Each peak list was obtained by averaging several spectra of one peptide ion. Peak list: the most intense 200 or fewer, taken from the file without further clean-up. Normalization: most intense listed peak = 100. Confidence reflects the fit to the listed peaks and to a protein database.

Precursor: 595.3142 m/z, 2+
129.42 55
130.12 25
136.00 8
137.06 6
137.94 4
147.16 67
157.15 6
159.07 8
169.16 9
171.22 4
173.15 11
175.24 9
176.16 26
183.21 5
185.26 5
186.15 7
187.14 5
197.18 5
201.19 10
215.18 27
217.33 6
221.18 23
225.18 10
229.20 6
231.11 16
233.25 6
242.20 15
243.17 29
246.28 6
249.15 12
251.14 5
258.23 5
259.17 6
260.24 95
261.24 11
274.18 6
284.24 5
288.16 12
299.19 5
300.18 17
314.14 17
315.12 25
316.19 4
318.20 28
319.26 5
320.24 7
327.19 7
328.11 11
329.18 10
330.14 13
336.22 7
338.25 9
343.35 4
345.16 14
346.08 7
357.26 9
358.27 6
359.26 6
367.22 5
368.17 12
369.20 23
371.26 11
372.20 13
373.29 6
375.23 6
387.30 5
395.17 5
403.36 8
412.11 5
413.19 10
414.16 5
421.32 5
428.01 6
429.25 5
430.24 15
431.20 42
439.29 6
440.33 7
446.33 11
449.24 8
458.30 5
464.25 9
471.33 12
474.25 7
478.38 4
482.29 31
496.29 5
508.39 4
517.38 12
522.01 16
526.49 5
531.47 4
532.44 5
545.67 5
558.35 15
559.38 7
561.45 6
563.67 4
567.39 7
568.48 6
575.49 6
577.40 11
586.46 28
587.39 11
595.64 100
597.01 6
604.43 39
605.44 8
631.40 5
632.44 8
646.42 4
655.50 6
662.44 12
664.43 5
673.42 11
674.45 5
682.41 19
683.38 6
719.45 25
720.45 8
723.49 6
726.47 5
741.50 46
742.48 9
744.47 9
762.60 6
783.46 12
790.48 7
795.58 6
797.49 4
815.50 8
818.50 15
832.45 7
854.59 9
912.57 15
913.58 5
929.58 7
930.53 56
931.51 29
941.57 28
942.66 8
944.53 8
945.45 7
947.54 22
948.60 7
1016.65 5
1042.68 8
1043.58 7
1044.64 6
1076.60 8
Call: FTSLHSAADIK
Assignment confidence: 99%
Other contenders: -
Modified residues: none; Elemental formula: C53H84N14O17; Bond coverage: 10 of 10
Identified fragments: 147.16 y1, 260.24 y2, 375.23 y3, 446.33 y4, 517.38 y5, 604.43 y6, 741.50 y7, 371.26 y7++, 854.59 y8, 941.57 y9, 471.33 y9++, 1042.68 y10, 522.01 y10++, 249.15 b2, 336.22 b3, 449.24 b4, 673.42 b6, 744.47 b7, 815.50 b8, 930.53 b9, 130.12 y1-NH3, 357.26 y3-H2O, 723.49 y7-H2O, 231.11 b2-H2O, 318.20 b3-H2O, 655.50 b6-H2O, 726.47 b7-H2O, 797.49 b8-H2O, 912.57 b9-H2O, 221.18 a2, 421.32 a4, 605.44 y6 isotope, 674.45 b6 isotope, 742.48 y7 isotope, 913.58 b9-H2O isotope, 931.51 b9 isotope, 942.66 y9 isotope

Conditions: Sample source (organism): Zea mays. The technique used to fragment the peptides was HCD. Fragment masses are of low resolution, good to about 0.5 m/z.